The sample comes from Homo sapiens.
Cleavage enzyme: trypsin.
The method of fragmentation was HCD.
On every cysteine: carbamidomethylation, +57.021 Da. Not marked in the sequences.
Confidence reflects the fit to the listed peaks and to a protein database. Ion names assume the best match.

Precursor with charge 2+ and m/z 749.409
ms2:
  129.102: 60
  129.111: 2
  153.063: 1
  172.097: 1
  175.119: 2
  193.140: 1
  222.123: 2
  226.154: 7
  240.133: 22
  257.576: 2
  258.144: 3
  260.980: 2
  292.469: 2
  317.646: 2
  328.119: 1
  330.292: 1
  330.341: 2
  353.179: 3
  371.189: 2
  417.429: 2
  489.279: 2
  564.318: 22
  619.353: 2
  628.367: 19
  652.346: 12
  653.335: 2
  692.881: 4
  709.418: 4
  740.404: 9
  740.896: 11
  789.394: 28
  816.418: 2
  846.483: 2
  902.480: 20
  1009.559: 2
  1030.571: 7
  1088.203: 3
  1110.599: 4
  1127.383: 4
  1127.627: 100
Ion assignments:
m/z 175.119: y1+
m/z 489.279: y4+
m/z 652.346: y5+
m/z 789.394: y6+
m/z 902.480: y7+
m/z 1030.571: y8+
m/z 1127.627: y9+
m/z 564.318: y9++
m/z 628.367: y10++
m/z 692.881: y11++
m/z 371.189: b3+
m/z 709.418: b6+
m/z 846.483: b7+
m/z 1009.559: b8+
m/z 1110.599: y9-NH3+
m/z 619.353: y10-H2O++
m/z 353.179: b3-H2O+
m/z 740.404: precursor-H2O++
m/z 740.896: precursor-NH3++
m/z 226.154: int KP
m/z 240.133: int EK-H2O
m/z 258.144: int EK
Putative peptide: [Acetyl]-AEKPKLHYSNIR (0.99)
Modified residues: acetylation on the N-terminus
Cleavages seen: 9 of 11
Species: Homo sapiens
Observed mass: 1496.803 Da
Order taken from the database: S9-I11